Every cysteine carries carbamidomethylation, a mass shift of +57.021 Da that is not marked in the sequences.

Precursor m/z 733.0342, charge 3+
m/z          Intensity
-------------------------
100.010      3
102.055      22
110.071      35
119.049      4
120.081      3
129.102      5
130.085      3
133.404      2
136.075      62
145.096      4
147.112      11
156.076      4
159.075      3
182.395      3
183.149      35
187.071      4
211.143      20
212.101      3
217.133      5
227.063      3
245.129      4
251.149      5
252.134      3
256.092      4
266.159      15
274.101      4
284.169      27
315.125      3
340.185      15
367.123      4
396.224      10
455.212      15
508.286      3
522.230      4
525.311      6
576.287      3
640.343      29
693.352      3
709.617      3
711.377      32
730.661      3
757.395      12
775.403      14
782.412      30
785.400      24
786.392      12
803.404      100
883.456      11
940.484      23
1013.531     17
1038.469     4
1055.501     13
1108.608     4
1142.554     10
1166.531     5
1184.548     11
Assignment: (+42.01)-KGPAPFYPLEDGTAGEQLHK, probability 75% or something else, probability 25%
Neutral mass: 2196.081 Da
Assignments:
y1 +K	147.112
y2 +H	284.169
y4 +QL	525.311
y6 +GE	711.377
y7 +A	782.412
y8 +T	883.456
y9 +G	940.484
y10 +D	1055.501
y11 +E	1184.548
b4	396.224
b6 +PF	640.343
b7 +Y	803.404
b9 +PL	1013.531
y1-H2O	129.102
y1-NH3	130.085
y2-H2O	266.159
y4-NH3	508.286
y6-H2O	693.352
y10-NH3	1038.469
y11-H2O	1166.531
b7-H2O	785.400
int. GT	159.075
int. PL-CO	183.149
int. GE	187.071
int. PL	211.143
int. PF-CO	217.133
int. PF	245.129
int. LH	251.149
int. DGT-H2O	256.092
int. DGT	274.101
int. PLE	340.185
int. PLED	455.212
imm E	102.055
imm H	110.071
imm F	120.081
imm Y	136.075

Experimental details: Digested with trypsin. For these measurements the instrument was Q Exactive and fragmentation was done by HCD.